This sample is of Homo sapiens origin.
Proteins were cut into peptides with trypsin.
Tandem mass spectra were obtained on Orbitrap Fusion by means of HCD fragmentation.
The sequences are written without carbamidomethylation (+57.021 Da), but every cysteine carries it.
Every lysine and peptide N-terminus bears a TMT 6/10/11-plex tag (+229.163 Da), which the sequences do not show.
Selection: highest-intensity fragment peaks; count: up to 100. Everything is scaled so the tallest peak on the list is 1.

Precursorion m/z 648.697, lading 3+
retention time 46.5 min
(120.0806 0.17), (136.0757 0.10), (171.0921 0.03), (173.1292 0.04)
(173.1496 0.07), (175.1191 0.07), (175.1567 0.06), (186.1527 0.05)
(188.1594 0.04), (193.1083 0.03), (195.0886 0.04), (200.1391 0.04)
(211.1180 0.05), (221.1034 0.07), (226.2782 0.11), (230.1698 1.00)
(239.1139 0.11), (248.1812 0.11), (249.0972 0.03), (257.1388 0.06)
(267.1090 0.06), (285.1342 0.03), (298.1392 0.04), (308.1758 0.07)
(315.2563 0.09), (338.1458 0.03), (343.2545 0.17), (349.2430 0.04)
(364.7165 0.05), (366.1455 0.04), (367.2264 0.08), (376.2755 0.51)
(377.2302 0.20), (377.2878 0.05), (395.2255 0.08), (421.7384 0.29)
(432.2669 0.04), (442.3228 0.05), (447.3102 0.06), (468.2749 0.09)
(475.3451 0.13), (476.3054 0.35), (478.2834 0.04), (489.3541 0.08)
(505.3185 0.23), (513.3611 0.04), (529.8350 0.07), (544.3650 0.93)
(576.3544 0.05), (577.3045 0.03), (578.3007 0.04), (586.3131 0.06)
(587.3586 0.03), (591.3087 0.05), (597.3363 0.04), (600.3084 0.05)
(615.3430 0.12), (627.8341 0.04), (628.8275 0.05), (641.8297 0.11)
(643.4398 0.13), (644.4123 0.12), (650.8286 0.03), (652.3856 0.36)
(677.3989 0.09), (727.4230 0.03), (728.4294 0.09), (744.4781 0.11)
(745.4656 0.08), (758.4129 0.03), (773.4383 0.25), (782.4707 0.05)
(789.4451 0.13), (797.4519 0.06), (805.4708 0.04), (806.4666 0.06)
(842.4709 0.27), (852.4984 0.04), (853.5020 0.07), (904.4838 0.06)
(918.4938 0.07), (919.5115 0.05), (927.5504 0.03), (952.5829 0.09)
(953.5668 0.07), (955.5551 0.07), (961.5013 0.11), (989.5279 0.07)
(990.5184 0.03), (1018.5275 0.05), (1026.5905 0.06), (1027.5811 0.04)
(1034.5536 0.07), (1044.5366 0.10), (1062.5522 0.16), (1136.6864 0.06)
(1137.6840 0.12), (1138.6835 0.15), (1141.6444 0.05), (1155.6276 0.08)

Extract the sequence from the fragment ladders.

Since the precursor at m/z 648.697 has charge 3+, its neutral mass is 1943.069 Da.

Here is the y series, read from the C-terminus and starting from water plus a proton (19.018):
y1 376.2755: +357.2577 = K(+229.16)
y2 505.3185: +129.0430 = E
y3 652.3856: +147.0671 = F
y4 789.4451: +137.0595 = H
y5 918.4938: +129.0487 = E
y6 989.5279: +71.0341 = A
Last y ion to MH+: 954.55 = an open gap

b ladder (N-terminus first), start = proton (1.007):
b1 367.2264: +366.2191 = H with the terminal +229.16
b2 468.2749: +101.0485 = T
b3 615.3430: +147.0681 = F
b4 728.4294: +113.0864 = L/I
b5 842.4709: +114.0415 = N
b6 955.5551: +113.0842 = L/I
b7 1026.5905: +71.0354 = A
b8 1155.6276: +129.0371 = E

It matches HTFLNIAEHFEK, which is 1943.067 Da by calculation. Caveat: nothing in these steps tells L from I.

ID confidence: high, 99%
Peak labels:
120.0806: immonium F
230.1698: intact tag
308.1758: b3++
338.1458: int. AEH
364.7165: b4++
367.2264: b1
376.2755: y1
395.2255: y4++
421.7384: b5++
468.2749: b2
478.2834: b6++
505.3185: y2
597.3363: b3-H2O
600.3084: y8-NH3++
615.3430: b3
652.3856: y3
728.4294: b4
789.4451: y4
842.4709: b5
918.4938: y5
955.5551: b6
989.5279: y6
1026.5905: b7
1155.6276: b8